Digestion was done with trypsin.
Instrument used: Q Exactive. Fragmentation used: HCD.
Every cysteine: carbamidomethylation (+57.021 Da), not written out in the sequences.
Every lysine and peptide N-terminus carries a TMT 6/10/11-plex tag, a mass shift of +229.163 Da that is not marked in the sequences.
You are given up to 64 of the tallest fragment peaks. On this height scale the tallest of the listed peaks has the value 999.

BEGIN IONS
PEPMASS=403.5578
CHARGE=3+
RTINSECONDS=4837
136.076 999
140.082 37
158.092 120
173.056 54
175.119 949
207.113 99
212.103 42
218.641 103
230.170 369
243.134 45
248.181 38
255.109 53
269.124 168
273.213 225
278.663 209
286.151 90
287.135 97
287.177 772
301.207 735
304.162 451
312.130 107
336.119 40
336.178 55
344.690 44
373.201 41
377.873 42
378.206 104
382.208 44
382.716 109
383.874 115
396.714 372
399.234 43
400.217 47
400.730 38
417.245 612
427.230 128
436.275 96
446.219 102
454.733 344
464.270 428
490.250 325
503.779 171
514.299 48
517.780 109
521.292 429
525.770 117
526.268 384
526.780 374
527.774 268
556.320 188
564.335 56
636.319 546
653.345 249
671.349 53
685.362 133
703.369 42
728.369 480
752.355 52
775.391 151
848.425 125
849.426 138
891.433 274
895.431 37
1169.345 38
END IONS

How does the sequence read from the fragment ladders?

The 3+ precursor at m/z 403.5578 corresponds to a neutral mass of 1207.652 Da.

y series, read from the C-terminus, beginning at water plus a proton (19.018):
y1 175.119: +156.101 = R
y2 304.162: +129.043 = E
y3 417.245: +113.083 = L/I
From: last y ion; to: whole peptide (MH+); difference: 791.41 = a gap, left open

Here is the b series, read from the N-terminus and starting from a proton (1.007):
b1 301.207: +300.200 = A with the terminal +229.16
b2 464.270: +163.063 = Y
b3 521.292: +57.022 = G
b4 636.319: +115.027 = D

Across the two ladders, b 636.319 to the complement of y 417.245: 156.10 = R

The spectrum is assigned to AYGDRIER, calculated mass 1207.651 Da. The masses do not tell L from I, so that choice is not read from the ladders.

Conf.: very high, 99%
Labelled peaks: imm Y = 136.08, y1 = 175.12, y4(2+) = 287.18, b1 = 301.21, y3 = 417.25, b4 = 636.32, y6-NH3 = 728.37, y2 = 304.16, b3 = 521.29, b2 = 464.27, b5(2+) = 396.71, intact tag = 230.17, y7(2+) = 454.73, y7-NH3 = 891.43, a1 = 273.21, y4-NH3(2+) = 278.66, y4-NH3 = 556.32, b5-NH3 = 775.39, y1-NH3 = 158.09, b7(2+) = 517.78, y7-NH3(2+) = 446.22, y2-NH3 = 287.14, a2 = 436.28, y2-H2O = 286.15, y5-NH3(2+) = 336.18, GD internal = 173.06, y5-NH3 = 671.35, y3-NH3 = 400.22, IE internal = 243.13, y5(2+) = 344.69, y3-H2O = 399.23, y6(2+) = 373.20, YGD internal = 336.12